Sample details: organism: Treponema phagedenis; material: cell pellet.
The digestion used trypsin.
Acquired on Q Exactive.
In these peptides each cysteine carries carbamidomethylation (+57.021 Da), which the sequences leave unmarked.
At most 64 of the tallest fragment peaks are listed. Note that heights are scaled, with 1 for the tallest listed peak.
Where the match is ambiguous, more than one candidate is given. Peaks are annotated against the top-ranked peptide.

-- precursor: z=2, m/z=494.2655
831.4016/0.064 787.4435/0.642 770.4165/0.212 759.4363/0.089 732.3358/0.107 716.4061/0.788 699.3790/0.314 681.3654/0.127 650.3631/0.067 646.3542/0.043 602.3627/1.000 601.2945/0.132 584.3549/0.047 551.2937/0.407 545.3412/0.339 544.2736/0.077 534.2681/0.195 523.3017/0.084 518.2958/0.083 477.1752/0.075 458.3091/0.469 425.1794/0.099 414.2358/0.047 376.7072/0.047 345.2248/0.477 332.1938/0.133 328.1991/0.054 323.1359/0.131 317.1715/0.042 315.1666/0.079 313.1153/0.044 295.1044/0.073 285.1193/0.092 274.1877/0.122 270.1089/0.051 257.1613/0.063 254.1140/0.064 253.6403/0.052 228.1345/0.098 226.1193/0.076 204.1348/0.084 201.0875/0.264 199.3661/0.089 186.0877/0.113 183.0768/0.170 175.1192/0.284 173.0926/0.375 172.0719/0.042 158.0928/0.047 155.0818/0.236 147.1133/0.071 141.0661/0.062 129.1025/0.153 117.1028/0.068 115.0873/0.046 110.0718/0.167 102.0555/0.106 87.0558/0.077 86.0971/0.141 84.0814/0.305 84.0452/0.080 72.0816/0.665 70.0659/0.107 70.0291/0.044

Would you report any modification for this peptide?
No, none to report.

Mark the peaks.
72.0816 is immonium V | 84.0452 is immonium E-H2O | 86.0971 is immonium L/I | 87.0558 is immonium N | 102.0555 is a1 | 158.0928 is y1-NH3 | 172.0719 is int(NG) | 173.0926 is a2 | 175.1192 is y1 | 183.0768 is b2-H2O | 186.0877 is int(AN) | 201.0875 is b2 | 254.1140 is b3-H2O | 257.1613 is y2-NH3 | 274.1877 is y2 | 328.1991 is y3-NH3 | 345.2248 is y3 | 425.1794 is b5-H2O | 458.3091 is y4 | 545.3412 is y5 | 584.3549 is y6-H2O | 602.3627 is y6 | 699.3790 is y7-NH3 | 716.4061 is y7 | 770.4165 is y8-NH3 | 787.4435 is y8

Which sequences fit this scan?
EAANGSLAVR, confident
Likely also present: VQIQSVQGK (2+, m/z 493.79): 147.1133 is y1 | 204.1348 is y2 | 228.1345 is b2 | 332.1938 is y3 | 518.2958 is y5 | 646.3542 is y6 | 759.4363 is y7